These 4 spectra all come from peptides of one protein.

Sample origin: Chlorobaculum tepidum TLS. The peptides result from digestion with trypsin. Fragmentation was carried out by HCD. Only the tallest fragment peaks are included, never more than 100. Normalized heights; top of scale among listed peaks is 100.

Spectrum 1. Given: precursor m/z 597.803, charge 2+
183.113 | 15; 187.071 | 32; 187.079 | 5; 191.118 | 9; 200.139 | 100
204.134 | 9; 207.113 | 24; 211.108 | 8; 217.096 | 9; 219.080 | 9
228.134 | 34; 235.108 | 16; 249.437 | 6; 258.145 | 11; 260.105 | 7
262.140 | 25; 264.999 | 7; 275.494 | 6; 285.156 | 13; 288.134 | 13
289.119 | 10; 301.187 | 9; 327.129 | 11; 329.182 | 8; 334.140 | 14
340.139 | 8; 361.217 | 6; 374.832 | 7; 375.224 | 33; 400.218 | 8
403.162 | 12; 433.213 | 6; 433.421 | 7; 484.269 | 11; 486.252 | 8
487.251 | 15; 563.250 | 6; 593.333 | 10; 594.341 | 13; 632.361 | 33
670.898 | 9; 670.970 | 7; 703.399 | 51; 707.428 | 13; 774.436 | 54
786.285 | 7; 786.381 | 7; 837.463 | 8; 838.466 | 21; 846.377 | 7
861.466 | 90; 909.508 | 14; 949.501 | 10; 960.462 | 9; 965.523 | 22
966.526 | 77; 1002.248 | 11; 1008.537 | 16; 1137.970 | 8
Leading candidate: DAFSAASGIIDK
Conf.: secure, 99%
Fragment assignments: [(262.140, "y2"), (375.224, "y3"), (632.361, "y6"), (703.399, "y7"), (774.436, "y8"), (861.466, "y9"), (1008.537, "y10"), (187.071, "b2"), (334.140, "b3"), (563.250, "b6"), (403.162, "b4-H2O"), (258.145, "internal SGI"), (329.182, "internal ASGI")]

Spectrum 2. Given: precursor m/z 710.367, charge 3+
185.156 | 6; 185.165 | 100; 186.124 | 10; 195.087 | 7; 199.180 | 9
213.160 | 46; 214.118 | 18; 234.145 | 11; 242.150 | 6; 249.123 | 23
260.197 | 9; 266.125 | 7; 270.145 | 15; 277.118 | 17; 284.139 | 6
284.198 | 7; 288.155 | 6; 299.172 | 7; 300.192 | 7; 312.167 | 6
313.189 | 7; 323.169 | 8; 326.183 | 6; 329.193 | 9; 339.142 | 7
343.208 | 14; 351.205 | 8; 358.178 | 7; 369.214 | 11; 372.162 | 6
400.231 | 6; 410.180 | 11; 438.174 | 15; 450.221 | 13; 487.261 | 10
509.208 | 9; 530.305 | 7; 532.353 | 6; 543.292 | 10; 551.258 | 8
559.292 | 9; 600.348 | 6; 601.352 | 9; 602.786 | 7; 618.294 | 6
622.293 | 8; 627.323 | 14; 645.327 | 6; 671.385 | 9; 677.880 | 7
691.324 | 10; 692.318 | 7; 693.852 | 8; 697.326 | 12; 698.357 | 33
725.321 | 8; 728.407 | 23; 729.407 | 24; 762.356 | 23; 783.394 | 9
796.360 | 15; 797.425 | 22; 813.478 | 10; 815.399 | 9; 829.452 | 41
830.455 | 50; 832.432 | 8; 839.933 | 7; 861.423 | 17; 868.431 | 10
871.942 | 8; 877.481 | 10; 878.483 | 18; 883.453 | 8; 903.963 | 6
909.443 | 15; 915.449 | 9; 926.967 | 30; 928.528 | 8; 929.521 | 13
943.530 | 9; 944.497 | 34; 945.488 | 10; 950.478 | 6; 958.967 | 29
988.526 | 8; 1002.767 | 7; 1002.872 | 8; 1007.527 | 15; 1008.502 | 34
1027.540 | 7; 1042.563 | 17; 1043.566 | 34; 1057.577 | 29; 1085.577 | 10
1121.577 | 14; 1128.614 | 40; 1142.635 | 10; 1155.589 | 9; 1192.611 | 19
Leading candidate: IVSSLAGDGHALFVANSM(ox)PAR
Conf.: secure, 99%
Fragment assignments: [(343.208, "y3"), (691.324, "y6"), (762.356, "y7"), (861.423, "y8"), (1192.611, "y11"), (693.852, "y13(2+)"), (815.399, "y16(2+)"), (871.942, "y17(2+)"), (915.449, "y18(2+)"), (958.967, "y19(2+)"), (213.160, "b2"), (300.192, "b3"), (1008.502, "b11"), (326.183, "y3-NH3"), (627.323, "y6-CH4SO"), (698.357, "y7-CH4SO"), (797.425, "y8-CH4SO"), (944.497, "y9-CH4SO"), (1057.577, "y10-CH4SO"), (1128.614, "y11-CH4SO"), (783.394, "y16-CH4SO(2+)"), (839.933, "y17-CH4SO(2+)"), (883.453, "y18-CH4SO(2+)"), (926.967, "y19-CH4SO(2+)"), (369.214, "b4-H2O"), (185.165, "a2"), (242.150, "internal LAG"), (266.125, "internal GHA"), (270.145, "internal SSL-H2O"), (288.155, "internal SSL")]
Probably co-isolated: EFVNVTGALSAPGR (2+), giving b2 277.118, y3 329.193, y4 400.231, y5 487.261, y6 600.348, y7 671.385, y8 728.407, y9 829.452, y11 1042.563

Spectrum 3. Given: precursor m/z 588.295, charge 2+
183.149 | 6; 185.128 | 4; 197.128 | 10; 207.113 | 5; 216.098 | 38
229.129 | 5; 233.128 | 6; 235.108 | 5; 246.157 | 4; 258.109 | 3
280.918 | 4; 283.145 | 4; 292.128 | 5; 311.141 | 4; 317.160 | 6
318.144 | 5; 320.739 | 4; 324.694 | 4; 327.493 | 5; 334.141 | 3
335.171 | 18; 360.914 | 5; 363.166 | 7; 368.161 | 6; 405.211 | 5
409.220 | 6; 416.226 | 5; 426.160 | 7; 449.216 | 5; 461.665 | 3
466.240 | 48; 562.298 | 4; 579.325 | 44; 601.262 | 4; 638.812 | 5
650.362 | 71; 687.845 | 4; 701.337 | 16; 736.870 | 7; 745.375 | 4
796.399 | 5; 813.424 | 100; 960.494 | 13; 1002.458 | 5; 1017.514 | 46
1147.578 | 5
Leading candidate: SAGFYALGYAR
Conf.: secure, 99%
Fragment assignments: [(246.157, "y2"), (409.220, "y3"), (466.240, "y4"), (579.325, "y5"), (650.362, "y6"), (813.424, "y7"), (960.494, "y8"), (1017.514, "y9"), (216.098, "b3"), (363.166, "b4"), (229.129, "y2-NH3"), (449.216, "y4-NH3"), (562.298, "y5-NH3"), (796.399, "y7-NH3"), (335.171, "a4"), (185.128, "internal AL"), (207.113, "internal YA-CO"), (235.108, "internal YA"), (283.145, "internal FY-CO"), (292.128, "internal GYA"), (311.141, "internal FY"), (368.161, "internal GFY"), (405.211, "internal YALG")]

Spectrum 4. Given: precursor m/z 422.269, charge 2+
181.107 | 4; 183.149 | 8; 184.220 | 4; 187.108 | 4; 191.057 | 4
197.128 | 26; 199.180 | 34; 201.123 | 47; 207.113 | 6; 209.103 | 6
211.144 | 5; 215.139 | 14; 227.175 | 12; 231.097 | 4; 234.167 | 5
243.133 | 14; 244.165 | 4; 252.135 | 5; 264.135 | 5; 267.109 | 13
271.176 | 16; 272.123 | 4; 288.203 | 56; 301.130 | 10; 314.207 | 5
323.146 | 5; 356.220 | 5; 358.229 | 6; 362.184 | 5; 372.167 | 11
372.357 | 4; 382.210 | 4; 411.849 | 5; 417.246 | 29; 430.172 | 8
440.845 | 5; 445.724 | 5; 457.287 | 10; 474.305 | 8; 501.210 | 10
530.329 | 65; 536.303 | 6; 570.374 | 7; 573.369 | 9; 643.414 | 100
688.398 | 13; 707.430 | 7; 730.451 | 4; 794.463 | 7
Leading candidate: SLIIEIR
Conf.: probable, 95%
Fragment assignments: [(288.203, "y2"), (417.246, "y3"), (530.329, "y4"), (643.414, "y5"), (201.123, "b2"), (314.207, "b3"), (271.176, "y2-NH3"), (199.180, "internal LI-CO"), (215.139, "internal IE-CO"), (227.175, "internal LI"), (243.133, "internal IE"), (356.220, "internal IIE")]

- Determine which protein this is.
  2-succinyl-5-enolpyruvyl-6-hydroxy-3-cyclohexene-1-carboxylate synthase (menD, Q8KBE8).

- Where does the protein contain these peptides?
  SAGFYALGYAR (57-67), DAFSAASGIIDK (361-372), IVSSLAGDGHALFVANSMPAR (389-409), SLIIEIR (548-554).

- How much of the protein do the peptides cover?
  Covered residues: 51/582 (9%).